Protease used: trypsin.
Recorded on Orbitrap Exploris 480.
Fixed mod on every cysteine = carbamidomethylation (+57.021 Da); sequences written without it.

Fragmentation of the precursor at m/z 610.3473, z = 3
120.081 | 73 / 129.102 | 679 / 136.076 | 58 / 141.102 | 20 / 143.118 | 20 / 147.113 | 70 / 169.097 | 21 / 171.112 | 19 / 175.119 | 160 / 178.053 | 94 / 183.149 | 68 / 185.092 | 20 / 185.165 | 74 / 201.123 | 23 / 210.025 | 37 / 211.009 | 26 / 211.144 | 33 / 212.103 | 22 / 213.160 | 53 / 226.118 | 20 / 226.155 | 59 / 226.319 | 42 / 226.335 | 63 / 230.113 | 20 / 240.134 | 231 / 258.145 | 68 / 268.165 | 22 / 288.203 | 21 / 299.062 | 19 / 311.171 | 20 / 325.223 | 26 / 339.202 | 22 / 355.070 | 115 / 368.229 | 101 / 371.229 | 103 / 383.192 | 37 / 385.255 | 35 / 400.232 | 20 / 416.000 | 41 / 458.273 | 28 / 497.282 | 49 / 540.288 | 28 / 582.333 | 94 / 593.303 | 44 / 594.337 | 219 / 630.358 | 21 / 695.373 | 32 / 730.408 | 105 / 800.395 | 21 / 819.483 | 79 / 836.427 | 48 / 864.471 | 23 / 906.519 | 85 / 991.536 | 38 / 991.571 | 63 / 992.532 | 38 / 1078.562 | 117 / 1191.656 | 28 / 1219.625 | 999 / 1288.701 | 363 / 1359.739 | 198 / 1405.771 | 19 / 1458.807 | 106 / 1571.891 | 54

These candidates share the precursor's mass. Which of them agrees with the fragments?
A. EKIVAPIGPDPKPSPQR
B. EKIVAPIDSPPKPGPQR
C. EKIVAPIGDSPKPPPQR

Answer: C
Number of matched b and y ions: 10 for A, 10 for B and 14 for C.

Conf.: 0.98
Peaks accounted for: 175.119 (y1); 240.134 (b2-18); 258.145 (b2); 268.165 (internal-VAP); 339.202 (internal-APIG); 371.229 (b3); 383.192 (internal-PIGD); 400.232 (y3); 497.282 (y4); 594.337 (y5); 819.483 (y7); 906.519 (y8); 1078.562 (y10); 1191.656 (y11); 1288.701 (y12); 1359.739 (y13); 1458.807 (y14); 1571.891 (y15)